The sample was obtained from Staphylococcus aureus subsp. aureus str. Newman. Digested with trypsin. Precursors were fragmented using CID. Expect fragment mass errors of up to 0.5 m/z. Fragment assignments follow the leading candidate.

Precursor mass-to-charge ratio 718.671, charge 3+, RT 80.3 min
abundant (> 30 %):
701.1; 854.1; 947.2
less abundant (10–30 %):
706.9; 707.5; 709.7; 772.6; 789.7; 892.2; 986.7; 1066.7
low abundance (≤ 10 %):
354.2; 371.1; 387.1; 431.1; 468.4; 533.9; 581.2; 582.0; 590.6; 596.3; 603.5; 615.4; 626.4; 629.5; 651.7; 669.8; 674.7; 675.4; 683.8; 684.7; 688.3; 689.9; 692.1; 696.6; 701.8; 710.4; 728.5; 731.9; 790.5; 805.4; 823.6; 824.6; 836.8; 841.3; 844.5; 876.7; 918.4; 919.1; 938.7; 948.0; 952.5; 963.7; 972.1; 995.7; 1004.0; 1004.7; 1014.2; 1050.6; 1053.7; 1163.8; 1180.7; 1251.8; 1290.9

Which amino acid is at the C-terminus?
Lysine, K.

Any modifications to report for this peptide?
Yep: a heavy SILAC label on K15 and a heavy SILAC label on K18.

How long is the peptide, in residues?
Length: 18 residues.

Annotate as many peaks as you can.
772.6 is y7, 854.1 is y14(2+), 918.4 is y15(2+) +E, 947.2 is y16(2+) +G, 1004.0 is y17(2+) +N, 972.1 is b16(2+), 431.1 is b4-NH3, 963.7 is b16-NH3(2+), 692.1 is b6 or b11(2+), 789.7 is y13(2+) or b13(2+)

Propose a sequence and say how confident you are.
FNGEEDNSYYYPVIK[Label:13C(6)15N(2)]DGK[Label:13C(6)15N(2)] 0.99

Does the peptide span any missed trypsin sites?
No missed sites.